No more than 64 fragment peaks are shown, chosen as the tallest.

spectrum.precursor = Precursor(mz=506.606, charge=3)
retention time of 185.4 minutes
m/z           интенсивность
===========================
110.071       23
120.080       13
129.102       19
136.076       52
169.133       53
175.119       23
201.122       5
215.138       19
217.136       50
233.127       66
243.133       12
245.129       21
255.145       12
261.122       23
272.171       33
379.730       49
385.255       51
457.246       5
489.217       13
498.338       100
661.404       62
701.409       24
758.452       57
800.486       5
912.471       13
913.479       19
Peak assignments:
175.119  y1 +R
272.171  y2 +P
385.255  y3 +L
498.338  y4 +L
661.404  y5 +Y
758.452  y6 +P
379.730  y6++
245.129  b2 +LM
255.145  y2-NH3
217.136  a2
215.138  int LE-CO
233.127  int PY-CO
243.133  int LE
261.122  int PY
136.076  Imm-Y
What it could be: {"LMLESDAPYLLPR": 0.99}
Chemical formula: C69H112N16O20S; Monoisotopic mass: 1516.7960 Da; Intensity explained: 77%; Bond coverage: 7 of 12; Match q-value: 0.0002; Order not fixed by the main ion series: L1-M2, L3-A7

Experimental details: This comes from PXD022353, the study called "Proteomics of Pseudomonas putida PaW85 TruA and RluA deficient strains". Sample from Pseudomonas putida KT2440. The sample: strain: PaW85 (KT2440 isogenic); material: whole cells; genotype: wild type; medium: M9 glucose + casamino acids; time: mid-log phase. The proteins had been digested by trypsin. What were the spectra measured on? LTQ Orbitrap XL.